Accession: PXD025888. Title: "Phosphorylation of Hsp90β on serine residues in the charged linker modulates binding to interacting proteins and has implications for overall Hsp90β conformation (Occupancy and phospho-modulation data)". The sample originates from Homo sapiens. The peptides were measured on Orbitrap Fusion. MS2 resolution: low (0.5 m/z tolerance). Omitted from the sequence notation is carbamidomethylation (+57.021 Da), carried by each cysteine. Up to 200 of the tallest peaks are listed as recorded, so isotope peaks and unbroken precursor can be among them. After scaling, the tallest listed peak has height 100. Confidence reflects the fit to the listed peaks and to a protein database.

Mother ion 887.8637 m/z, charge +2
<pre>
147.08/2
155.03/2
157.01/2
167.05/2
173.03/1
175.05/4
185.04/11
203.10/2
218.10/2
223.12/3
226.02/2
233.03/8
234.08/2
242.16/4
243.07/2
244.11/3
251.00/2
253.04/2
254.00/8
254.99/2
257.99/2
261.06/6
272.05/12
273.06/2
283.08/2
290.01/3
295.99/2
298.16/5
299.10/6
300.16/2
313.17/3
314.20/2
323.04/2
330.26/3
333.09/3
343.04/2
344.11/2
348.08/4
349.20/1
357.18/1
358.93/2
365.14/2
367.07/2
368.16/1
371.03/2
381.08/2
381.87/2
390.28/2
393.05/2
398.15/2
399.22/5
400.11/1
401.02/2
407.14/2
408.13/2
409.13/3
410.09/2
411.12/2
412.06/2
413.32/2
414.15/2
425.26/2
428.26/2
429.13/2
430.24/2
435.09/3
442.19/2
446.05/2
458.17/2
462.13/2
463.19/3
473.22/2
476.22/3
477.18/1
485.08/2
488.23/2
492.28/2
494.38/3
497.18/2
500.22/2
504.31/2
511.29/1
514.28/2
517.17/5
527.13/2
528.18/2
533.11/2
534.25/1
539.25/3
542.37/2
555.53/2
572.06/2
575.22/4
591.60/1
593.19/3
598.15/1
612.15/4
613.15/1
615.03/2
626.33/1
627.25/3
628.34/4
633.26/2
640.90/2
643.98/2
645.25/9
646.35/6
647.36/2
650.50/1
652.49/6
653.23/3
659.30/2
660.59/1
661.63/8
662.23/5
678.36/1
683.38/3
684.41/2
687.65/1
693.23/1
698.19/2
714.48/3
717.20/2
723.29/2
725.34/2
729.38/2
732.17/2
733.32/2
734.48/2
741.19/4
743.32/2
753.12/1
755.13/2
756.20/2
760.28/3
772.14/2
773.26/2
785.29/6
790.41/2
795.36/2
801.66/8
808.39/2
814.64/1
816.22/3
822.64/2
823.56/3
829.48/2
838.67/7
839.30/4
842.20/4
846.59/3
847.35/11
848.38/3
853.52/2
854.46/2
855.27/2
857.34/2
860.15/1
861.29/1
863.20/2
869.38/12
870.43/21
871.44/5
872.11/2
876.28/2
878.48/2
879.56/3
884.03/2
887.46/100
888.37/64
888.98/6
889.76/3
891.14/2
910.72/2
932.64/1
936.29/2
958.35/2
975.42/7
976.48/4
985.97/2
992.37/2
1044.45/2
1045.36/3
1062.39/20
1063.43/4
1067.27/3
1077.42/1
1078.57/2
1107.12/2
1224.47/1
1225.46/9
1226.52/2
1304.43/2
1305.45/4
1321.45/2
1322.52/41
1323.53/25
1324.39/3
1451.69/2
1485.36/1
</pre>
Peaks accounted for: 299.10 is y(2) +NR[Label:13C(6)15N(4)] | 430.24 is y(3) +M | 517.17 is y(4) +S | 645.25 is y(5) +Q | 760.28 is y(6) +D | 847.35 is y(7) +S | 975.42 is y(8) +Q | 1062.39 is y(9) +S | 1225.46 is y(10) +Y | 1322.52 is y(11) +P | 662.23 is y(11)++ | 203.10 is b(2) +DS | 290.01 is b(3) +S | 167.05 is y(1)-H2O | 627.25 is y(5)-H2O | 958.35 is y(8)-NH3 | 1045.36 is y(9)-NH3 | 1305.45 is y(11)-NH3 | 272.05 is b(3)-H2O | 435.09 is b(4)-H2O | 175.05 is a(2) | 185.04 is y(1) or b(2)-H2O | 848.38 is y(7) M+1 | 976.48 is y(8) M+1 | 1063.43 is y(9) M+1 | 1226.52 is y(10) M+1 | 1323.53 is y(11) M+1
ID: DSSYPYSQSDQSMNR[Label:13C(6)15N(4)]
Estimated confidence: 99%
Modifications: a heavy SILAC label on R15; Calculated mass: 1773.7140 Da; Mass error: -0.6 ppm; Matched intensity: 26%; Backbone bonds with an ion: 12 of 14